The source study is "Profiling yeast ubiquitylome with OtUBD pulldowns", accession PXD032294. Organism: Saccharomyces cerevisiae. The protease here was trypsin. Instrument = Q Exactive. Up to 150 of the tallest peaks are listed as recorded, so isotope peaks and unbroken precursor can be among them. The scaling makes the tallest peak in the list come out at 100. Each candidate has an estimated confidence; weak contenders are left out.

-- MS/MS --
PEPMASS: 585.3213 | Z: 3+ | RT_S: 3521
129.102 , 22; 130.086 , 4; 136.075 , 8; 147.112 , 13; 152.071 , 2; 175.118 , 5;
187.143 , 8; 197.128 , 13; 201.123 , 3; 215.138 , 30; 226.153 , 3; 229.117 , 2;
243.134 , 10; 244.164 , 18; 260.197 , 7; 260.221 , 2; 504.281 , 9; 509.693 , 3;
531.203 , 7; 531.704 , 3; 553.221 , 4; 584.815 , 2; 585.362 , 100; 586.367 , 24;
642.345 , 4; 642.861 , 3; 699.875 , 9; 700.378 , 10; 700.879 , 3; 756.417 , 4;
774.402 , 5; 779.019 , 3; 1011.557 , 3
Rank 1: ELIDGSKEHLKPYPK (fairly confident)
Mods: none
Monoisotopic mass: 1752.9410 Da
Explained intensity: 44%
Cleavages seen: 6 of 14
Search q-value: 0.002
Protein's organism: Saccharomyces cerevisiae
Explained peaks:
147.112 y1
244.164 y2
504.281 y4
1011.557 y8
699.875 y12(2+)
756.417 y13(2+)
243.134 b2
129.102 y1-18
130.086 y1-17
226.153 y2-18
215.138 a2
201.123 internal ID-28
229.117 internal ID
136.075 imm. Y
700.378 y12(2+) iso1
700.879 y12(2+) iso2